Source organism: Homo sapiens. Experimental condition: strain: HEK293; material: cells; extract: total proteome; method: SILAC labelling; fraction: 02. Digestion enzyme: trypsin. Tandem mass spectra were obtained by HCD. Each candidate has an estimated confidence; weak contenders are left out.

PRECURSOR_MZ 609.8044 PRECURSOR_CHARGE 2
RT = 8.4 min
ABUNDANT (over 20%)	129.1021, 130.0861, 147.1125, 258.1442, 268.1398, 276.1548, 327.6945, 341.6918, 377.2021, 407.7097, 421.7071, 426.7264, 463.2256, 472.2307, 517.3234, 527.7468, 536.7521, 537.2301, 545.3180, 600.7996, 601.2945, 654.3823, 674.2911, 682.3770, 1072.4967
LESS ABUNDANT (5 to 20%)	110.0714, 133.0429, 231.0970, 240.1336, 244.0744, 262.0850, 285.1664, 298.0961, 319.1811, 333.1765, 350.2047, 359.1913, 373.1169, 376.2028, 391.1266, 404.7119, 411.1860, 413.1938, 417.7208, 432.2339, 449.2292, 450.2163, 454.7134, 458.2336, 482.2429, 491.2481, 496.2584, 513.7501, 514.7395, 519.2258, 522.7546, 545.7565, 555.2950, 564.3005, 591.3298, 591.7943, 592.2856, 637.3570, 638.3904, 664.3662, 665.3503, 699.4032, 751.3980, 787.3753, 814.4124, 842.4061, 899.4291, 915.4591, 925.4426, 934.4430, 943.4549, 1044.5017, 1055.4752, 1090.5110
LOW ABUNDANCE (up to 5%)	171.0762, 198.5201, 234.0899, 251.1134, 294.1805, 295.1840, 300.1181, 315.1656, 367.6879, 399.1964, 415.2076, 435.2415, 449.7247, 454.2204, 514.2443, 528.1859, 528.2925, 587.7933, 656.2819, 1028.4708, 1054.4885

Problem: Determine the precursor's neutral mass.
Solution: 1217.594 Da; that is (m/z − 1.00728) times 2.

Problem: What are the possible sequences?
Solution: QRFLHC[Carbamidomethyl]TEK
How sure: confident

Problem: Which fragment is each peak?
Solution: [(110.0714, "H immonium"), (129.1021, "y_1-H2O"), (130.0861, "y_1-NH3"), (133.0429, "C(cam) immonium"), (147.1125, "y_1"), (231.0970, "int(TE)"), (234.0899, "int(C[Carbamidomethyl]T-CO)"), (244.0744, "int(C[Carbamidomethyl]T-H2O)"), (258.1442, "y_2-H2O"), (262.0850, "int(C[Carbamidomethyl]T)"), (268.1398, "b_2-NH3"), (276.1548, "y_2"), (285.1664, "b_2"), (298.0961, "int(HC[Carbamidomethyl])"), (333.1765, "b_5-NH3^2+"), (341.6918, "b_5^2+"), (359.1913, "y_3-H2O"), (373.1169, "int(C[Carbamidomethyl]TE-H2O)"), (377.2021, "y_3"), (391.1266, "int(C[Carbamidomethyl]TE)"), (413.1938, "b_6-NH3^2+"), (415.2076, "b_3-NH3"), (421.7071, "b_6^2+"), (432.2339, "b_3"), (463.2256, "b_7-H2O^2+"), (472.2307, "b_7^2+"), (517.3234, "a_4"), (519.2258, "y_4-H2O"), (527.7468, "b_8-H2O^2+"), (528.1859, "int(HC[Carbamidomethyl]TE)"), (528.2925, "b_4-NH3"), (536.7521, "b_8^2+"), (537.2301, "y_4"), (545.3180, "b_4"), (600.7996, "precursor-H2O^2+"), (601.2945, "precursor-NH3^2+"), (654.3823, "a_5"), (656.2819, "y_5-H2O"), (664.3662, "b_5-H2O"), (665.3503, "b_5-NH3"), (674.2911, "y_5"), (682.3770, "b_5"), (787.3753, "y_6"), (814.4124, "a_6"), (842.4061, "b_6"), (915.4591, "a_7"), (925.4426, "b_7-H2O"), (934.4430, "y_7"), (943.4549, "b_7"), (1044.5017, "a_8"), (1054.4885, "b_8-H2O"), (1055.4752, "b_8-NH3"), (1072.4967, "b_8")]

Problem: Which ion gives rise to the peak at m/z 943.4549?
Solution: The m/z 943.4549 peak is b_7, meaning the first 7 residues (QRFLHCT), charge 1+.

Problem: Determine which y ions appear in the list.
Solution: y1, y2, y3, y4, y5, y6 and y7.